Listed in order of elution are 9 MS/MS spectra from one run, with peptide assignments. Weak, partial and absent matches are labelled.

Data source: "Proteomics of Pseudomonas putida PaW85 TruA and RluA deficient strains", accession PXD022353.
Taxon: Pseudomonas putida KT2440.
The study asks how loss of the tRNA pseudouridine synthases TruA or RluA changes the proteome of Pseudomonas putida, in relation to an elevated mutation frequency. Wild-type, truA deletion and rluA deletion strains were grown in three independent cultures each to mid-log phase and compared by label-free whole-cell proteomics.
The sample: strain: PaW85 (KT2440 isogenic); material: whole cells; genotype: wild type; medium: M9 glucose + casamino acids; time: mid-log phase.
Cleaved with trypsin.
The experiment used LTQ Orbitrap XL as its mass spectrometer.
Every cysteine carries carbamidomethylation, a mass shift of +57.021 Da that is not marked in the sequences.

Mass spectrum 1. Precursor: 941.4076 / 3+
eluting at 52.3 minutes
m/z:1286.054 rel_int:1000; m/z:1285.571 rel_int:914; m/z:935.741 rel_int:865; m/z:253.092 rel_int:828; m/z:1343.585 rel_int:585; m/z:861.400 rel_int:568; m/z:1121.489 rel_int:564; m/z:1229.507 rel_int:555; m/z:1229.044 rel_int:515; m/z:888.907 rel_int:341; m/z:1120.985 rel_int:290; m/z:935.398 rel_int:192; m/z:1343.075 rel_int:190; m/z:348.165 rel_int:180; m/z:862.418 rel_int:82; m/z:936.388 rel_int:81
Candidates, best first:
1. HDLSEGEYDQCHACRHPINAQER, 0.60
Assignments: 1285.571 is y21 2+, 253.092 is b2, 1343.585 is y22 2+ isotope, 1121.489 is y18 2+ isotope, 888.907 is y14 2+, 1120.985 is y18 2+, 935.398 is parent-H2O 3+, 1343.075 is y22 2+, 348.165 is b3-H2O

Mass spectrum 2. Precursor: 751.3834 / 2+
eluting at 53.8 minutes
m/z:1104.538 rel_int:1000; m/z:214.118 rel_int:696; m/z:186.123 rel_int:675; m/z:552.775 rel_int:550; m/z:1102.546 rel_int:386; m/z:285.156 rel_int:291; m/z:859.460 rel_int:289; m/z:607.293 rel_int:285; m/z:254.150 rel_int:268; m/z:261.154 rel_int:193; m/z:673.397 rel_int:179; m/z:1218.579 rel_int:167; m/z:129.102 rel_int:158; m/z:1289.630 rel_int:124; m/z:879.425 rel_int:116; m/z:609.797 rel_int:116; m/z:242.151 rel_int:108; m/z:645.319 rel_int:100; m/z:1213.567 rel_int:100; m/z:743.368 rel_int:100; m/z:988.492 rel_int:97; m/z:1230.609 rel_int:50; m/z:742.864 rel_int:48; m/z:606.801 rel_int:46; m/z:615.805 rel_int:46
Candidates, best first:
1. ASIQNEADNGLKNK, 0.90
Chemical formula: C61H104N20O24
Assignments: 1102.546 is y10, 285.156 is internal NGL, 859.460 is y8, 607.293 is y11-NH3 2+, 254.150 is b3-H2O, 261.154 is y2, 673.397 is y6, 129.102 is y1-H2O, 1213.567 is y11-NH3, 1230.609 is y11, 742.864 is parent-NH3 2+, 606.801 is y11-H2O 2+, 615.805 is y11 2+

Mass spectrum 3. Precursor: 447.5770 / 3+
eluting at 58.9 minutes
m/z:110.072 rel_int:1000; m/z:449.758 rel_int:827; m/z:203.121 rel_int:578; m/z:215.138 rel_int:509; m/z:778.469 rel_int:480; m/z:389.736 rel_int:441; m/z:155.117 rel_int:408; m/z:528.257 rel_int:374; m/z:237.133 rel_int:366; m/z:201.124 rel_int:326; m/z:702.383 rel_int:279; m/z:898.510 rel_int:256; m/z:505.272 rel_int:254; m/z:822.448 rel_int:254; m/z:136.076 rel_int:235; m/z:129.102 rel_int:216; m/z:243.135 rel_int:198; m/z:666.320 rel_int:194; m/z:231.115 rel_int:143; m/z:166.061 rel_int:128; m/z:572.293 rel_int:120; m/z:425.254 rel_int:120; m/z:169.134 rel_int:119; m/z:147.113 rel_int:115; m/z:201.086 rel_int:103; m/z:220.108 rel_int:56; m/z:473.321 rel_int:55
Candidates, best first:
1. LEAEPVNDGLRK, 0.90
Chemical formula: C57H97N17O20
Assignments: 449.758 is y8 2+, 215.138 is a2, 702.383 is y6, 898.510 is y8, 505.272 is y9-H2O 2+, 129.102 is y1-H2O, 243.135 is b2, 147.113 is y1, 473.321 is y4

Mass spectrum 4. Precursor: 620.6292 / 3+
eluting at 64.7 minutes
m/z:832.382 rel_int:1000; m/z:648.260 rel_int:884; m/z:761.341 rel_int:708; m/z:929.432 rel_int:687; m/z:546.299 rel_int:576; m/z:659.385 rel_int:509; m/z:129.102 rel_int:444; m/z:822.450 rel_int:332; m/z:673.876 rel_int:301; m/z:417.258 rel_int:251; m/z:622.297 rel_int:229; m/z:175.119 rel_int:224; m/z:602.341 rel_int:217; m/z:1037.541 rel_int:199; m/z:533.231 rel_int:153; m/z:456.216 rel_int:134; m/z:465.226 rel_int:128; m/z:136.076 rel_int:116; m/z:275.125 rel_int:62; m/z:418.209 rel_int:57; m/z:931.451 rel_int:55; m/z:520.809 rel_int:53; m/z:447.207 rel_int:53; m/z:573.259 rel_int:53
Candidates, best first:
1. EGRTEPTTGVALDDNER, 0.99
Chemical formula: C74H122N24O32
Assignments: 832.382 is y7, 648.260 is y5, 761.341 is y6, 929.432 is b9, 175.119 is y1, 533.231 is y4, 456.216 is b9-H2O 2+, 465.226 is b9 2+, 418.209 is y3, 931.451 is y8, 573.259 is b5

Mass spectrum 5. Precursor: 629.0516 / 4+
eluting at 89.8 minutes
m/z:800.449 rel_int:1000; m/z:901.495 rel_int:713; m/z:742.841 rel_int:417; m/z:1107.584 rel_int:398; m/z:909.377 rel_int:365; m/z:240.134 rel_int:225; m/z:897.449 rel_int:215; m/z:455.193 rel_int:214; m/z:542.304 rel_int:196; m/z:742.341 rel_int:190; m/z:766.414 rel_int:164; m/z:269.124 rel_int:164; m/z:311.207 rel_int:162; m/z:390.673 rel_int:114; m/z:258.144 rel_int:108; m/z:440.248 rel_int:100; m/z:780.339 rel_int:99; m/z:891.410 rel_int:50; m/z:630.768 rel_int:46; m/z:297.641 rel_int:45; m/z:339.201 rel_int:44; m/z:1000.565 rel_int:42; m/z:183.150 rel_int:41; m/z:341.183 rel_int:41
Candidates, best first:
1. RGHNEADEPNGTQPLMYQQISK, 0.90
Chemical formula: C105H165N33O37S
Assignments: 1107.584 is y9, 909.377 is b8, 897.449 is y7, 455.193 is b8 2+, 766.414 is y6, 269.124 is internal PNG, 390.673 is b7 2+, 440.248 is internal TQPL, 780.339 is b7, 630.768 is b12-H2O 2+, 297.641 is b5 2+, 339.201 is internal QPL

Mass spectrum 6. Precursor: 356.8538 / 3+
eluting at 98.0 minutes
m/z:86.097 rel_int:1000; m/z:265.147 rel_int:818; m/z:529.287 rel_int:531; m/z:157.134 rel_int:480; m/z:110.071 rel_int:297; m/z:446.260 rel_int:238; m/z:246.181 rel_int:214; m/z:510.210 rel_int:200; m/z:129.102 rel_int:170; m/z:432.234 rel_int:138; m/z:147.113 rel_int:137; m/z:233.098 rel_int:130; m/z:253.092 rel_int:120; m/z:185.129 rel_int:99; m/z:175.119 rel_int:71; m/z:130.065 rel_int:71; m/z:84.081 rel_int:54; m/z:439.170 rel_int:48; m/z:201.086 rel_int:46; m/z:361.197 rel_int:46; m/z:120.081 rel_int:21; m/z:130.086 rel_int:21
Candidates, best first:
1. HDWALAEVK, 0.99
Chemical formula: C49H73N13O14
Assignments: 86.097 is Imm-L/I, 157.134 is internal AL-CO, 110.071 is Imm-H, 446.260 is y4, 246.181 is y2, 510.210 is b4, 129.102 is y1-H2O, 147.113 is y1, 253.092 is b2, 185.129 is internal AL, 84.081 is Imm-K-NH3, 439.170 is b3, 201.086 is internal AE, 130.086 is y1-NH3

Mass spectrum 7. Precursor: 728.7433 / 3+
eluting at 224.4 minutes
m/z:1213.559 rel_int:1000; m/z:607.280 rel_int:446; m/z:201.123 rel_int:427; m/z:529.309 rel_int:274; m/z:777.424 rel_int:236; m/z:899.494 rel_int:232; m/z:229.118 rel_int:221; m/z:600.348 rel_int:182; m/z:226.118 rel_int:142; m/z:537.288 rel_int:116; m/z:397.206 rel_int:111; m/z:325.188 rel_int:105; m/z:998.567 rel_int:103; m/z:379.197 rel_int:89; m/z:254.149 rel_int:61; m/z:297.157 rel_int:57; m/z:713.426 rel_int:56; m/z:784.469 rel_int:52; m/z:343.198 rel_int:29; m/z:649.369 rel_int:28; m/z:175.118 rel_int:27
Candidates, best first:
1. DHLIGLQPQALVDALAPIGSR, 0.99
Chemical formula: C97H162N28O29
Assignments: 529.309 is y5, 777.424 is b7, 899.494 is y9, 600.348 is y6, 537.288 is b10 2+, 325.188 is b6 2+, 998.567 is y10, 297.157 is internal PQA, 713.426 is y7, 784.469 is y8, 649.369 is b6, 175.118 is y1

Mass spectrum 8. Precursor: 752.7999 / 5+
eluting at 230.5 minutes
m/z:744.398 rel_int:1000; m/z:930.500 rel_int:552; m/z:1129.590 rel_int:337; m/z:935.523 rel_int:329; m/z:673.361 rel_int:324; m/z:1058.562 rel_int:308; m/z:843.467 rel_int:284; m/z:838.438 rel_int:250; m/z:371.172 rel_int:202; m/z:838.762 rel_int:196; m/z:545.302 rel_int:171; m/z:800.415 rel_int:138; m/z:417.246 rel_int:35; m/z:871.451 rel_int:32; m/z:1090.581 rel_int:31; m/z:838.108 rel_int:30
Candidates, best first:
1. QM[+15.9949]GVPVHINIEEIRKPELDGM[+15.9949]LVAQSVAQQLER, 0.90
Chemical formula: C161H271N47O52S2
Assignments: 744.398 is y6, 930.500 is y8, 1129.590 is y10, 673.361 is y5, 1058.562 is y9, 843.467 is y7, 545.302 is y4, 417.246 is y3

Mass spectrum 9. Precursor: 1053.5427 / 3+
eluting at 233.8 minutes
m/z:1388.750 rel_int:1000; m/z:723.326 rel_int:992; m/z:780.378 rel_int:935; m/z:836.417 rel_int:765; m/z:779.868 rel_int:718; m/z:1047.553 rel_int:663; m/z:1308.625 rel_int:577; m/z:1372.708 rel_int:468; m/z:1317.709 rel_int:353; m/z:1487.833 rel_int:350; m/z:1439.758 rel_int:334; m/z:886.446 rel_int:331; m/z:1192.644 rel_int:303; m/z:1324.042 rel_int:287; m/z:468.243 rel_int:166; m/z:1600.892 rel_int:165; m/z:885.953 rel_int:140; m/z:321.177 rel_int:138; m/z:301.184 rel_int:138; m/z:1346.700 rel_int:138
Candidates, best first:
1. SATGVKDEDYIEHLLVANSHATLLLFSSK, 0.90
Chemical formula: C141H224N36O46
Assignments: 1388.750 is y13, 723.326 is b13 2+, 836.417 is b15 2+, 779.868 is b14 2+, 1047.553 is parent-H2O 3+, 1317.709 is y12, 1487.833 is y14, 468.243 is y4, 1600.892 is y15, 885.953 is b16 2+, 321.177 is y3